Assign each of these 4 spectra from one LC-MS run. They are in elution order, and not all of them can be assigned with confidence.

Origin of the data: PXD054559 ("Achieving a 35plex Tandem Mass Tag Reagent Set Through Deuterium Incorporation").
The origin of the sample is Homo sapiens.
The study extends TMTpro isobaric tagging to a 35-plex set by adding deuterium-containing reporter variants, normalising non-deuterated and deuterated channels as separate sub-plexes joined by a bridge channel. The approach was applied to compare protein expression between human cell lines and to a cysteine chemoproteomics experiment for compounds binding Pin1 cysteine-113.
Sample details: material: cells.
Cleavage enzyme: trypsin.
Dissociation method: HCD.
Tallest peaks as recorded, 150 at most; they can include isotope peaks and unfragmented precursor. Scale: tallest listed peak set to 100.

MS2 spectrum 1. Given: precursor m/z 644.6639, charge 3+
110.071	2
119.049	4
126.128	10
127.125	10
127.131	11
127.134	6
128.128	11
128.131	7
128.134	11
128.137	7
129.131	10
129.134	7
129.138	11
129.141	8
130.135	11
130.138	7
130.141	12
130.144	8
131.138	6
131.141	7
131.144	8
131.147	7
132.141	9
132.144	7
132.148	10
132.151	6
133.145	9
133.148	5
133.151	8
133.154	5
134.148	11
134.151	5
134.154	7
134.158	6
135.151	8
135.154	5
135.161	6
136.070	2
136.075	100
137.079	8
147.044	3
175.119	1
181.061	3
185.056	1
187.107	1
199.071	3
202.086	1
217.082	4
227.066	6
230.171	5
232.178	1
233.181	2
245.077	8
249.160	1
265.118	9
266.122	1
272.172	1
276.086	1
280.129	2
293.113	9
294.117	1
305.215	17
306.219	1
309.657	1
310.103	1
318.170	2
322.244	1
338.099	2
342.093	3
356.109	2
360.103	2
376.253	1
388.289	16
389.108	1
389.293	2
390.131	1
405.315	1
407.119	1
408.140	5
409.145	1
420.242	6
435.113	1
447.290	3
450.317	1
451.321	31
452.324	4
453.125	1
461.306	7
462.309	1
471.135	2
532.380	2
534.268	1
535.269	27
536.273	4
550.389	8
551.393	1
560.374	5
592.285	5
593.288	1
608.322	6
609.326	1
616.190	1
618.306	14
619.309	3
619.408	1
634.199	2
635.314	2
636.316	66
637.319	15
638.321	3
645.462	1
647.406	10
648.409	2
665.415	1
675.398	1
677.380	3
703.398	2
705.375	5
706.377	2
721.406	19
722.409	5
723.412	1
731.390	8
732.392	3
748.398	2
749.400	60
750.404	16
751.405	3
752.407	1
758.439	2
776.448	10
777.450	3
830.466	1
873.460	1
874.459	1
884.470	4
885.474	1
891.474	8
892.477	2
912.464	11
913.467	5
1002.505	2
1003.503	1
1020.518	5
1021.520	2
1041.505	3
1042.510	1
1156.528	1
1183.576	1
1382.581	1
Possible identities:
- [TMTpro]-DDTIYEDE[Dehydrated]DVK[TMTpro] (tentative)
- [TMTpro]-DDTIYEDED[Dehydrated]VK[TMTpro] (doubtful)
These differ only in where the modification sits.
Peaks accounted for (top candidate):
  126.128 tag reporter
  127.125 tag reporter
  127.131 tag reporter
  127.134 tag reporter
  128.128 tag reporter
  128.131 tag reporter
  128.134 tag reporter
  128.137 tag reporter
  129.131 tag reporter
  129.134 tag reporter
  129.138 tag reporter
  129.141 tag reporter
  130.135 tag reporter
  130.138 tag reporter
  130.141 tag reporter
  130.144 tag reporter
  131.138 tag reporter
  131.141 tag reporter
  131.144 tag reporter
  131.147 tag reporter
  132.141 tag reporter
  132.144 tag reporter
  132.148 tag reporter
  132.151 tag reporter
  133.145 tag reporter
  133.148 tag reporter
  133.151 tag reporter
  133.154 tag reporter
  134.148 tag reporter
  134.151 tag reporter
  134.154 tag reporter
  134.158 tag reporter
  135.151 tag reporter
  135.154 tag reporter
  135.161 tag reporter
  136.075 immonium Y
  137.079 immonium Y isotope
  199.071 internal-DE[Dehydrated]-CO
  217.082 internal-DT
  227.066 internal-DE[Dehydrated]
  245.077 internal-ED
  265.118 internal-YE-CO
  266.122 internal-YE-CO isotope
  293.113 internal-YE
  294.117 internal-YE isotope
  305.215 tag ion
  306.219 tag ion isotope
  338.099 internal-EDE[Dehydrated]-H2O
  342.093 internal-DE[Dehydrated]D
  356.109 internal-EDE[Dehydrated]
  390.131 internal-YED-H2O
  408.140 internal-YED
  409.145 internal-YED isotope
  420.242 b(1)
  451.321 y(1)
  452.324 y(1) isotope
  471.135 internal-EDE[Dehydrated]D
  532.380 y(2)-H2O
  535.269 b(2)
  536.273 b(2) isotope
  550.389 y(2)
  551.393 y(2) isotope
  608.322 a(3)
  609.326 a(3) isotope
  618.306 b(3)-H2O
  619.309 b(3)-H2O isotope
  636.316 b(3)
  637.319 b(3) isotope
  638.321 b(3) 2nd isotope
  647.406 y(3)-H2O
  648.409 y(3)-H2O isotope
  665.415 y(3)
  721.406 a(4)
  722.409 a(4) isotope
  723.412 a(4) 2nd isotope
  731.390 b(4)-H2O
  732.392 b(4)-H2O isotope
  749.400 b(4)
  750.404 b(4) isotope
  751.405 b(4) 2nd isotope
  752.407 b(4) 3rd isotope
  758.439 y(4)-H2O
  776.448 y(4)
  777.450 y(4) isotope
  873.460 y(5)-H2O
  874.459 y(5)-H2O isotope
  884.470 a(5)
  885.474 a(5) isotope
  891.474 y(5)
  892.477 y(5) isotope
  912.464 b(5)
  913.467 b(5) isotope
  1002.505 y(6)-H2O
  1003.503 y(6)-H2O isotope
  1020.518 y(6)
  1021.520 y(6) isotope
  1041.505 b(6)
  1042.510 b(6) isotope
  1156.528 b(7)
  1183.576 y(7)
  1382.581 b(9)

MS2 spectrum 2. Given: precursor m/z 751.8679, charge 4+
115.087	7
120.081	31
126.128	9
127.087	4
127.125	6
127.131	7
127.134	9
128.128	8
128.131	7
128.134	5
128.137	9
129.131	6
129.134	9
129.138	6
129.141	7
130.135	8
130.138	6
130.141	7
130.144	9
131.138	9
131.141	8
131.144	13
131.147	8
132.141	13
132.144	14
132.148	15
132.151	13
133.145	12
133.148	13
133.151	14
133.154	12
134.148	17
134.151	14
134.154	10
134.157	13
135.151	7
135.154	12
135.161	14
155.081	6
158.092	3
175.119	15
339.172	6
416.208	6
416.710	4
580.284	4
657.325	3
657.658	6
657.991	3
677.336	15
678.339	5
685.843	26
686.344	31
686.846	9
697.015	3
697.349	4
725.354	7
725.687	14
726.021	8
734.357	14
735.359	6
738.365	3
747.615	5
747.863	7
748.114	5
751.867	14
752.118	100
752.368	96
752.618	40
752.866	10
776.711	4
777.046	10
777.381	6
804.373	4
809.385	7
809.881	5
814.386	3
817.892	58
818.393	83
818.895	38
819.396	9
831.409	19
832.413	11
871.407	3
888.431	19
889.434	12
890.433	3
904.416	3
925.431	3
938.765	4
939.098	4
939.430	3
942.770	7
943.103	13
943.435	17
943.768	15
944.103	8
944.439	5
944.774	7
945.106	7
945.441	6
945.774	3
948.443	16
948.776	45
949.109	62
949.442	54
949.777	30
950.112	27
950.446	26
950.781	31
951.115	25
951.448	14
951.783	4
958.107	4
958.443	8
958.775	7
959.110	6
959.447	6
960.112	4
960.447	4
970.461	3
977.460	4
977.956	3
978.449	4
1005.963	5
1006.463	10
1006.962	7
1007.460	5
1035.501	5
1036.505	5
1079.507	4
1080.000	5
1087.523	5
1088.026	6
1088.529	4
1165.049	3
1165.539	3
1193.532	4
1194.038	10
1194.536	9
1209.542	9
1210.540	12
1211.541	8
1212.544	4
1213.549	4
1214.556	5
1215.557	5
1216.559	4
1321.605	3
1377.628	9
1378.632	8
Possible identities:
- [TMTpro]-SGR[Dimethyl]GGNFGFGDSRGGGGNFGPGPGSNFR (doubtful)
- [TMTpro]-SGRGGNFGFGDSR[Dimethyl]GGGGNFGPGPGSNFR (doubtful)
These differ only in where the modification sits.
Peaks accounted for (top candidate):
  120.081 immonium F
  126.128 tag reporter
  127.125 tag reporter
  127.131 tag reporter
  127.134 tag reporter
  128.128 tag reporter
  128.131 tag reporter
  128.134 tag reporter
  128.137 tag reporter
  129.131 tag reporter
  129.134 tag reporter
  129.138 tag reporter
  129.141 tag reporter
  130.135 tag reporter
  130.138 tag reporter
  130.141 tag reporter
  130.144 tag reporter
  131.138 tag reporter
  131.141 tag reporter
  131.144 tag reporter
  131.147 tag reporter
  132.141 tag reporter
  132.144 tag reporter
  132.148 tag reporter
  132.151 tag reporter
  133.145 tag reporter
  133.148 tag reporter
  133.151 tag reporter
  133.154 tag reporter
  134.148 tag reporter
  134.151 tag reporter
  134.154 tag reporter
  134.157 tag reporter
  135.151 tag reporter
  135.154 tag reporter
  135.161 tag reporter
  158.092 y(1)-NH3
  175.119 y(1)
  339.172 y(6)^2+
  416.208 y(8)^2+
  416.710 y(8)^2+ isotope
  580.284 y(5)
  657.325 b(18)^3+
  657.658 b(18)^3+ isotope
  657.991 b(18)^3+ 2nd isotope
  677.336 y(6)
  678.339 y(6) isotope
  725.354 b(20)^3+
  725.687 b(20)^3+ isotope
  726.021 b(20)^3+ 2nd isotope
  734.357 y(7)
  735.359 y(7) isotope
  747.615 p-NH3^4+
  747.863 p-NH3^4+ isotope
  748.114 p-NH3^4+ 2nd isotope
  751.867 p^4+
  776.711 b(22)^3+
  777.046 b(22)^3+ isotope
  777.381 b(22)^3+ 2nd isotope
  814.386 y(8)-NH3
  831.409 y(8)
  832.413 y(8) isotope
  871.407 y(9)-NH3
  888.431 y(9)
  889.434 y(9) isotope
  890.433 y(9) 2nd isotope
  1035.501 y(10)
  1036.505 y(10) isotope
  1087.523 b(20)^2+
  1088.026 b(20)^2+ isotope
  1088.529 b(20)^2+ 2nd isotope
  1377.628 y(15)
  1378.632 y(15) isotope

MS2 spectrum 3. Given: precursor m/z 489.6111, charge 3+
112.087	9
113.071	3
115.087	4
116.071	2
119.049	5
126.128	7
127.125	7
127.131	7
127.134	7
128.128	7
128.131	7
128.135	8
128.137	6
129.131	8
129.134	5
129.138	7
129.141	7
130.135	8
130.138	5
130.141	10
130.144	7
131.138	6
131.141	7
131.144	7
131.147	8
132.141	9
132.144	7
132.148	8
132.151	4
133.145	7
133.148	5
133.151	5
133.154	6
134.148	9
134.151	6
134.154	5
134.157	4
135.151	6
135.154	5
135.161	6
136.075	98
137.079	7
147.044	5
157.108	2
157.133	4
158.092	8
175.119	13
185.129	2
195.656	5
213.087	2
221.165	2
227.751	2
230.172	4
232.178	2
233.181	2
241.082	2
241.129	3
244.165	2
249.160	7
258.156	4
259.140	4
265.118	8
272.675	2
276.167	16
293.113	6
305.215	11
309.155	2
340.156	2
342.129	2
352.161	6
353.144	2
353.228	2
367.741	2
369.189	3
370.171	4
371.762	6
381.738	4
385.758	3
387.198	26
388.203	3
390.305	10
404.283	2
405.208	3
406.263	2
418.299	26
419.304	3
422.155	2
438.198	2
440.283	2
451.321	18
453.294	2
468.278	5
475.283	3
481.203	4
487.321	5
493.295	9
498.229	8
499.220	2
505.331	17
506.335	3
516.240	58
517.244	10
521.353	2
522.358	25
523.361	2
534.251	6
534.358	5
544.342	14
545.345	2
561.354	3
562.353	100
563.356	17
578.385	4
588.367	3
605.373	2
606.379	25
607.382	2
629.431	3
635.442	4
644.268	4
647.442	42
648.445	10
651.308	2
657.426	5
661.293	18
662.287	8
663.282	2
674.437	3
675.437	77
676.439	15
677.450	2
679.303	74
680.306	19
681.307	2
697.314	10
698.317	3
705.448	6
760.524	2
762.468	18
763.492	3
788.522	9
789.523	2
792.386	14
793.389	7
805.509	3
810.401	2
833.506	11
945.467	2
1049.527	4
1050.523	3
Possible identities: unidentified

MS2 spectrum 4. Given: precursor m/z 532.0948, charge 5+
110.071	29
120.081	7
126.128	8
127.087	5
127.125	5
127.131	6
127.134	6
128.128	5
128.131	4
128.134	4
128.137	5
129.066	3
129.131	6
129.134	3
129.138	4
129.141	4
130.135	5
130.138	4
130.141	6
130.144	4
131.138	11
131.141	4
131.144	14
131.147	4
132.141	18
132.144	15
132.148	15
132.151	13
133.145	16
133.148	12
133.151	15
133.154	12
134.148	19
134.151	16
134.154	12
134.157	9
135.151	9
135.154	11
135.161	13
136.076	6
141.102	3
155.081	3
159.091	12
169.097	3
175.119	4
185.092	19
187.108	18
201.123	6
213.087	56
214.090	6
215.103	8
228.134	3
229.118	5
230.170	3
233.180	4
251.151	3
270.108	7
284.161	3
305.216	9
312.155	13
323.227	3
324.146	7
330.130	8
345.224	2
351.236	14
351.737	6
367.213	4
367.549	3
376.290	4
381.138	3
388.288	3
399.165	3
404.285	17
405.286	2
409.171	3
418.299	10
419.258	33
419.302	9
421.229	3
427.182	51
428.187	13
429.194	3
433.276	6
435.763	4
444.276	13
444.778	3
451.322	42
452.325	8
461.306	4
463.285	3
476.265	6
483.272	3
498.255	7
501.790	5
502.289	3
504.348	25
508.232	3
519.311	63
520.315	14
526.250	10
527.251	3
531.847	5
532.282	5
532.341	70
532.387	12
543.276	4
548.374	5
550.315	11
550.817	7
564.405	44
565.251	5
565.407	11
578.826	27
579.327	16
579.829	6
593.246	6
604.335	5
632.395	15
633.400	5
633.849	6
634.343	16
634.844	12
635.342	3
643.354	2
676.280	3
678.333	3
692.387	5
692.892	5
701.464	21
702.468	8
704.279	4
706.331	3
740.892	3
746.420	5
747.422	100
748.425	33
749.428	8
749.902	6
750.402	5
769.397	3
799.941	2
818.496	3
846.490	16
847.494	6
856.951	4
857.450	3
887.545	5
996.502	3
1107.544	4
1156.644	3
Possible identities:
- [TMTpro]-VDIDVPDVDVQGPDWHLK[TMTpro] isolated at M+1 (confident)
Share of listed intensity explained: 80%
Peaks accounted for:
  110.071 immonium H
  126.128 tag reporter
  127.087 internal-GP-CO
  127.125 tag reporter
  127.131 tag reporter
  127.134 tag reporter
  128.128 tag reporter
  128.131 tag reporter
  128.134 tag reporter
  128.137 tag reporter
  129.131 tag reporter
  129.134 tag reporter
  129.138 tag reporter
  129.141 tag reporter
  130.135 tag reporter
  130.138 tag reporter
  130.141 tag reporter
  130.144 tag reporter
  131.138 tag reporter
  131.141 tag reporter
  131.144 tag reporter
  131.147 tag reporter
  132.141 tag reporter
  132.144 tag reporter
  132.148 tag reporter
  132.151 tag reporter
  133.145 tag reporter
  133.148 tag reporter
  133.151 tag reporter
  133.154 tag reporter
  134.148 tag reporter
  134.151 tag reporter
  134.154 tag reporter
  134.157 tag reporter
  135.151 tag reporter
  135.154 tag reporter
  135.161 tag reporter
  155.081 internal-GP
  159.091 immonium W
  185.092 internal-PD-CO
  187.108 internal-DV-CO
  201.123 internal-DI-CO
  213.087 internal-PD
  214.090 internal-PD isotope
  215.103 internal-DV
  228.134 internal-VQ
  229.118 internal-DI
  251.151 internal-HL
  270.108 internal-GPD
  305.216 tag ion
  312.155 internal-DVP
  324.146 internal-WH
  330.130 internal-DVD
  351.236 y(3)^2+
  351.737 y(3)^2+ isotope
  367.213 y(6)^3+
  367.549 y(6)^3+ isotope
  376.290 a(1)
  399.165 internal-PDW
  404.285 b(1)
  405.286 b(1) isotope
  427.182 internal-DVPD
  428.187 internal-DVPD isotope
  429.194 internal-DVPD 2nd isotope
  435.763 y(4)-NH3^2+
  444.276 y(4)^2+
  444.778 y(4)^2+ isotope
  451.322 y(1)
  452.325 y(1) isotope
  501.790 y(5)^2+
  502.289 y(5)^2+ isotope
  519.311 b(2)
  520.315 b(2) isotope
  526.250 internal-PDVDV
  527.251 internal-PDVDV isotope
  550.315 y(6)^2+
  550.817 y(6)^2+ isotope
  564.405 y(2)
  565.407 y(2) isotope
  578.826 y(7)^2+
  579.327 y(7)^2+ isotope
  579.829 y(7)^2+ 2nd isotope
  632.395 b(3)
  633.400 b(3) isotope
  633.849 y(8)-H2O^2+
  634.343 y(8)-NH3^2+
  634.844 y(8)-NH3^2+ isotope
  635.342 y(8)-NH3^2+ 2nd isotope
  692.387 y(9)^2+
  692.892 y(9)^2+ isotope
  701.464 y(3)
  702.468 y(3) isotope
  740.892 y(10)-H2O^2+
  747.422 b(4)
  748.425 b(4) isotope
  749.428 b(4) 2nd isotope
  749.902 y(10)^2+
  750.402 y(10)^2+ isotope
  818.496 a(5)
  846.490 b(5)
  847.494 b(5) isotope
  856.951 y(12)^2+
  857.450 y(12)^2+ isotope
  887.545 y(4)
  1156.644 y(7)